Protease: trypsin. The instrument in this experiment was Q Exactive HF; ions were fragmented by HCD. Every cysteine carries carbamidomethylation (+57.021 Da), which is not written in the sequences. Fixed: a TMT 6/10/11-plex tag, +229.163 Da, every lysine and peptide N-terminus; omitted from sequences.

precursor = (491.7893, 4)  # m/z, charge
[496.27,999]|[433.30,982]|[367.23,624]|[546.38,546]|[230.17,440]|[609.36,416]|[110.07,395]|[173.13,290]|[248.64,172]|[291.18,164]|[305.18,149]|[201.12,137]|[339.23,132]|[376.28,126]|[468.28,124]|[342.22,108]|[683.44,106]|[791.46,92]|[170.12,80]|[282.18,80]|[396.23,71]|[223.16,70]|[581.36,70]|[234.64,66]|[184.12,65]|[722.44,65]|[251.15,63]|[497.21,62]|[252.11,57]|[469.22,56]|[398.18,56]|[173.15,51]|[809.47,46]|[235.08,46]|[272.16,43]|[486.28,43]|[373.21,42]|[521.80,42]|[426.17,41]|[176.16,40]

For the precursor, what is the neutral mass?
1963.128 Da, the result of (m/z minus 1.00728) times 4.

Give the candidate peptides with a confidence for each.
{"HELLSLASSNHLGK": 0.99}

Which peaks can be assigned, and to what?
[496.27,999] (b2)|[433.30,982] (y2)|[367.23,624] (b1)|[546.38,546] (y3)|[230.17,440] (whole tag)|[609.36,416] (b3)|[110.07,395] (imm H)|[173.13,290] (int. LS-CO)|[248.64,172] (b2++)|[291.18,164] (unknown)|[305.18,149] (b3++)|[201.12,137] (int. LS)|[339.23,132] (a1)|[376.28,126] (y1)|[468.28,124] (a2)|[342.22,108] (y4++)|[683.44,106] (y4)|[791.46,92] (b5-H2O)|[170.12,80] (unknown)|[282.18,80] (unknown)|[396.23,71] (b5-H2O++)|[223.16,70] (int. HL-CO)|[581.36,70] (a3)|[234.64,66] (unknown)|[184.12,65] (b1++)|[722.44,65] (b4)|[251.15,63] (int. HL)|[497.21,62] (unknown)|[252.11,57] (int. NH)|[469.22,56] (unknown)|[398.18,56] (unknown)|[173.15,51] (unknown)|[809.47,46] (b5)|[235.08,46] (unknown)|[272.16,43] (int. SLA)|[486.28,43] (y7++)|[373.21,42] (unknown)|[521.80,42] (y8++)|[426.17,41] (int. SSNH)|[176.16,40] (unknown)

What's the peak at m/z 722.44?
The peak at m/z 722.44 is b4: the first 4 residues (HELL), charge 1+.

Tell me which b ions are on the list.
b1, b2, b3, b4 and b5.

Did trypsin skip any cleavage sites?
Missed sites: 0.